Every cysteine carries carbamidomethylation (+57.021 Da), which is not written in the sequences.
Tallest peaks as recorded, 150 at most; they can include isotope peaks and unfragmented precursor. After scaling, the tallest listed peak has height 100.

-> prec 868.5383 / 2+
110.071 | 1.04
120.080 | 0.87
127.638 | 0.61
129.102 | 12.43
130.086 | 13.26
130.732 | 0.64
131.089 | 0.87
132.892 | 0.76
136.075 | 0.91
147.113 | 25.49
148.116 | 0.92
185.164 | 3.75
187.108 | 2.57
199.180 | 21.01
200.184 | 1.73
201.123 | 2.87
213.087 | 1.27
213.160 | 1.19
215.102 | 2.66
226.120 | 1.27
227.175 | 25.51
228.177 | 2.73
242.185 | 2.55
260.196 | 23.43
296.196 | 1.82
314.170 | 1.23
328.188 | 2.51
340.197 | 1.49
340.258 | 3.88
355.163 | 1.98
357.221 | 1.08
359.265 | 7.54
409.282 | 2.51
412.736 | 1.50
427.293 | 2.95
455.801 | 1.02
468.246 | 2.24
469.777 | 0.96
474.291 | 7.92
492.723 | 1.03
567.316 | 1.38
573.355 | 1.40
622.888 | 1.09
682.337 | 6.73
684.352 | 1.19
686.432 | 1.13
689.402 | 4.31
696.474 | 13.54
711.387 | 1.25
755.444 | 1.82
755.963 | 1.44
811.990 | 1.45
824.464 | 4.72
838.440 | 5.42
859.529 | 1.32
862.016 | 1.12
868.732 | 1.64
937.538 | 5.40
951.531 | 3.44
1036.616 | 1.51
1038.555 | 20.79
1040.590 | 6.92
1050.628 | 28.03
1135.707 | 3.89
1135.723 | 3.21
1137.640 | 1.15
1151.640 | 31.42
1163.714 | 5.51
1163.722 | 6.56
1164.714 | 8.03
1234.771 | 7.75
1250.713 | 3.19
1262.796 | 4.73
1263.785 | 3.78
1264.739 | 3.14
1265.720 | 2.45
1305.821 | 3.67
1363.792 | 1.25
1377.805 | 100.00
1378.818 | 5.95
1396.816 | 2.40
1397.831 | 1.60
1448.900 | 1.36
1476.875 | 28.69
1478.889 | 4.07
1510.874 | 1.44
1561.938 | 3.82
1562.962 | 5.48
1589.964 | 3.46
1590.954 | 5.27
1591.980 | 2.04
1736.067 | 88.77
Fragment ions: 147.113 -> y1; 260.196 -> y2; 359.265 -> y3; 474.291 -> y4; 573.355 -> y5; 686.432 -> y6; 1040.590 -> y9; 1396.816 -> y12; 755.444 -> y13^2; 811.990 -> y14^2; 227.175 -> b2; 340.258 -> b3; 427.293 -> b4; 696.474 -> b6; 1050.628 -> b9; 1163.714 -> b10; 1262.796 -> b11; 1377.805 -> b12; 689.402 -> b12^2; 1476.875 -> b13; 1589.964 -> b14; 129.102 -> y1-H2O; 130.086 -> y1-NH3; 242.185 -> y2-H2O; 409.282 -> b4-H2O; 622.888 -> b11-H2O^2; 199.180 -> a2; 1135.723 -> a10; 859.529 -> precursor-H2O^2; 1736.067 -> precursor; 185.164 -> int. LV-CO; 187.108 -> int. VD-CO; 201.123 -> int. IS; 213.160 -> int. LV; 215.102 -> int. VD; 226.120 -> int. PQ; 314.170 -> int. VDV; 328.188 -> int. LVD; 355.163 -> int. PQE; 357.221 -> int. SLR; 468.246 -> int. PQEL; 567.316 -> int. PQELV; 682.337 -> int. PQELVD; 131.089 -> y1-NH3+i; 148.116 -> y1+i; 200.184 -> a2+i; 228.177 -> b2+i; 1378.818 -> b12+i; 1397.831 -> y12+i; 1590.954 -> b14+i
Plausible peptides: {"ILISLRPQELVDVIK": "99%"}
Monoisotopic mass: 1735.0608 Da
Mass error: +0.7 ppm
Intensity explained: 76%
Measured neutral mass: 1735.062 Da
Stretches of unproven order: L5-R6, P7-E9

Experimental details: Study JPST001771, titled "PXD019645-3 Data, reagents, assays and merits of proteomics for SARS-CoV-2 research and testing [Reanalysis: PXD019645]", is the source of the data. Experimental condition: material: cells. The sample was digested using trypsin. The instrument used was Orbitrap Fusion Lumos.